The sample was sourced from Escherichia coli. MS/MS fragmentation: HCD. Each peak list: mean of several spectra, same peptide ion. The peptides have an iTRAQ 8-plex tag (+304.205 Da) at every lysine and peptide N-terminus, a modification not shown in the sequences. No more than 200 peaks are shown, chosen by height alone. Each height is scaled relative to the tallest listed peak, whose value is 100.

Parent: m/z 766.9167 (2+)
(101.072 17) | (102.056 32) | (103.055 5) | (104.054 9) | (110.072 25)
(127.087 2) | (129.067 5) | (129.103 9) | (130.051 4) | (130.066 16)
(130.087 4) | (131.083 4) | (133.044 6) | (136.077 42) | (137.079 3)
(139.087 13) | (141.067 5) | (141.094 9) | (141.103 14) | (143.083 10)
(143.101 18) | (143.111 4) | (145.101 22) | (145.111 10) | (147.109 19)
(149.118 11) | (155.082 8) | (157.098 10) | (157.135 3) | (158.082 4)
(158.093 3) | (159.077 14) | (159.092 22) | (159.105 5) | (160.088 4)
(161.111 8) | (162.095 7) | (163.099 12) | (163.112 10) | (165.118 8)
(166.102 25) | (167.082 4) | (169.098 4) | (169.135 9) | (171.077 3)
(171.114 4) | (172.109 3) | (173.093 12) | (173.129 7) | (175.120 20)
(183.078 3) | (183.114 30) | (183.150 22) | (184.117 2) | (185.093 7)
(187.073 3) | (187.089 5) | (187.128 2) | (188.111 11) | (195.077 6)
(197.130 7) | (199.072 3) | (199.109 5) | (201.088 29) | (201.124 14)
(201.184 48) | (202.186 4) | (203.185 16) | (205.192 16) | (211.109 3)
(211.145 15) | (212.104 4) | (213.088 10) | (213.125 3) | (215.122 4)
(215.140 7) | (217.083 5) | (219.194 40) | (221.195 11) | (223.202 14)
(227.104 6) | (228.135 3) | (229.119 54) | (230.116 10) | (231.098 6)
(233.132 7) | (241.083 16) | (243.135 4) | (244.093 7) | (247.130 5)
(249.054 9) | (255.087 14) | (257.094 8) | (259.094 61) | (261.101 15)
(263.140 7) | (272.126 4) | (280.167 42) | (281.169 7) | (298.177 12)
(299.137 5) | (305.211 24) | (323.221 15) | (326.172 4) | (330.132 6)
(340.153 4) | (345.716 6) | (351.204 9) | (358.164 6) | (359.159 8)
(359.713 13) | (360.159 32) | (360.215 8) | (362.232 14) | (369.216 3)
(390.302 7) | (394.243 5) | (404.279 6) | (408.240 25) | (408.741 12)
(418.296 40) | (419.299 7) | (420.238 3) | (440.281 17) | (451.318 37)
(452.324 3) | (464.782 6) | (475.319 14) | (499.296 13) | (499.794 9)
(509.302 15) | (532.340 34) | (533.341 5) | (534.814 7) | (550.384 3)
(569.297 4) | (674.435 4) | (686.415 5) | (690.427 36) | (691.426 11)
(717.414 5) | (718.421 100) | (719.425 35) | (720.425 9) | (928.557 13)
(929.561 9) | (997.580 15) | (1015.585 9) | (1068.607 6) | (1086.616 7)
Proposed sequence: LGGWPLSAAEEV (very strong)
Matched intensity: 32%; Cleavages seen: 8 of 11; Protein's organism: Escherichia coli; Residues the ladder does not order: P5-L6, A9-E10, E11-V12
Peaks accounted for: 247.130: y2, 418.296: b1, 475.319: b2, 532.340: b3, 718.421: b4, 928.557: b6, 1015.585: b7, 1086.616: b8, 229.119: y2-H2O, 358.164: y3-H2O, 997.580: b7-H2O, 1068.607: b8-H2O, 390.302: a1, 690.427: a4, 212.104: int. SAA-H2O, 230.116: int. SAA, 272.126: int. AAE, 280.167: int. PLS-H2O, 298.177: int. PLS, 330.132: int. AEE, 359.159: int. SAAE, 369.216: int. PLSA, 569.297: int. PLSAAE, 102.056: imm E, 159.092: imm W, 305.211: whole tag, 281.169: int. PLS-H2O M+1, 419.299: b1 M+1, 533.341: b3 M+1, 691.426: a4 M+1, 719.425: b4 M+1, 720.425: b4 M+2, 929.561: b6 M+1